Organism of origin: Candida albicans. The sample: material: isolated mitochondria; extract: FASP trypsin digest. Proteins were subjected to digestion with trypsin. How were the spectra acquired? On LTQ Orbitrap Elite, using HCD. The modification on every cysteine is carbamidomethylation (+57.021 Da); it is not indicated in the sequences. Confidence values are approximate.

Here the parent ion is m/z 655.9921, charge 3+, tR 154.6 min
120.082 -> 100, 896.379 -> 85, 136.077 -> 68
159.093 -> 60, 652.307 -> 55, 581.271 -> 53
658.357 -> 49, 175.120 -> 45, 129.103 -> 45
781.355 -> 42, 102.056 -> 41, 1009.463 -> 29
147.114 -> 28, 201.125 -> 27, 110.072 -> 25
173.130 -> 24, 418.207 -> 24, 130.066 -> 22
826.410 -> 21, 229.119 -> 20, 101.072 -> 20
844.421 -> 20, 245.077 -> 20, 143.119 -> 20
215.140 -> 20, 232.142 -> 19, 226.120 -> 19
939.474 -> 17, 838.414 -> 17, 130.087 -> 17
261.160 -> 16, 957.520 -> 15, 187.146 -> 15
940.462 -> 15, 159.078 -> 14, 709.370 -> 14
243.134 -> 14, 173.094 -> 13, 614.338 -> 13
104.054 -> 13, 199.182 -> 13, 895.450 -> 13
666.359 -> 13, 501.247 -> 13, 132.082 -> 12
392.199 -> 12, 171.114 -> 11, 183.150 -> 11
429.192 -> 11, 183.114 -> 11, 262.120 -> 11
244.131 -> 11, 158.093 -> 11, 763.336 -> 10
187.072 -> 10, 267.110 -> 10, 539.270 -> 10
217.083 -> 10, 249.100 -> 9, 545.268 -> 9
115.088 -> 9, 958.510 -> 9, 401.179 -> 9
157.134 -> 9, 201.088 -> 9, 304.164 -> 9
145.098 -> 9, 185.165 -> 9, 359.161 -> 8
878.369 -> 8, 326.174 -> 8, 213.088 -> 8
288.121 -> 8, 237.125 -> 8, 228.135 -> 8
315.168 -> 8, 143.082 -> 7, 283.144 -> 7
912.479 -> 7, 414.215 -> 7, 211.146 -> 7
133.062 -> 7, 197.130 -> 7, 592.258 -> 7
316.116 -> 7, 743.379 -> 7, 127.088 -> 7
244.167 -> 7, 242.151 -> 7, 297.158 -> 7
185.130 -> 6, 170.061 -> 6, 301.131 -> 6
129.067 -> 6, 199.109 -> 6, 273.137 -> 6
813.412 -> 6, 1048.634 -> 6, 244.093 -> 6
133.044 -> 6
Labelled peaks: y1 at 175.120, y2 at 304.164, y3 at 418.207, y4 at 581.271, y5 at 652.307, y6 at 781.355, y7 at 896.379, y8 at 1009.463, y13²⁺ at 826.410, b2 at 244.131, b3 at 315.168, b4 at 501.247, b5 at 614.338, b6 at 743.379, b7 at 844.421, b8 at 957.520, y1-NH3 at 158.093, y3-NH3 at 401.179, y6-H2O at 763.336, y7-H2O at 878.369, b2-H2O at 226.120, b3-H2O at 297.158, int(DEA) at 316.116, imm E at 102.056, imm Y at 136.077, imm W at 159.093
Best candidate: DKAWIETLLDEAYNER [0.99]
Elemental formula: C87H132N22O30
Error: +3.3 ppm
Intensity explained: 40%
Stretches of unproven order: D1-K2